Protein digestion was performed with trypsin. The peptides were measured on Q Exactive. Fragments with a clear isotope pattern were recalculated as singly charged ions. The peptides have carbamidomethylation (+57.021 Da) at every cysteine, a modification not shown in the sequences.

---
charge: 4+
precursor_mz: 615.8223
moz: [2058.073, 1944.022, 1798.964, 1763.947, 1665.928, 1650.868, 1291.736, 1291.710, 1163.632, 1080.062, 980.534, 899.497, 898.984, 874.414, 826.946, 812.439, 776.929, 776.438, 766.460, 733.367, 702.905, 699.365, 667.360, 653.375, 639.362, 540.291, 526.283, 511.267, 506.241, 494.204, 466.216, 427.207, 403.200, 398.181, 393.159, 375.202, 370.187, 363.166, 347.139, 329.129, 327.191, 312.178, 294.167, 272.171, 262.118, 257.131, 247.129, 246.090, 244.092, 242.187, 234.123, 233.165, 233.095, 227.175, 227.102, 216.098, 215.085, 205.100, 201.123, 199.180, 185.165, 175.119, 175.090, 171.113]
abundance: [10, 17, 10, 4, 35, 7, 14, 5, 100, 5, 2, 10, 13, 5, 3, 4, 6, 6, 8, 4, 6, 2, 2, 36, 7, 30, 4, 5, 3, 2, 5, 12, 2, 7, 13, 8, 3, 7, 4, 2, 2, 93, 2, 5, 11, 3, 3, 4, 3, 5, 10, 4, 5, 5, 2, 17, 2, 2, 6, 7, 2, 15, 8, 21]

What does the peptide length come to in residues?
The peptide has 21 residues.

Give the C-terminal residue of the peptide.
R (arginine).

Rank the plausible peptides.
VAMTNFMNFLKPGGWLIIDHR (confidence 99%)

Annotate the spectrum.
171.11: b2
175.12: y1
199.18: internal LI-CO
205.10: y3-H2O++
215.09: internal MT-H2O
216.10: internal TN
227.18: internal LI
233.10: internal MT
234.12: internal NF-CO
242.19: internal LK
246.09: internal MN
262.12: internal NF
294.17: y2-H2O
312.18: y2
327.19: y5++
329.13: internal MTN-H2O
347.14: internal MTN
363.17: internal TNF
375.20: internal NFL
393.16: internal NFM
398.18: internal PGGW
403.20: b4
427.21: y3
494.20: internal MTNF
506.24: internal MNFL
511.27: internal PGGWL
540.29: y4
653.38: y5
702.91: y12++
766.46: y6
776.44: y13++
898.98: y15++
1080.06: y18++
1163.63: y10
1291.74: y11
1665.93: y14
1944.02: y16
2058.07: y17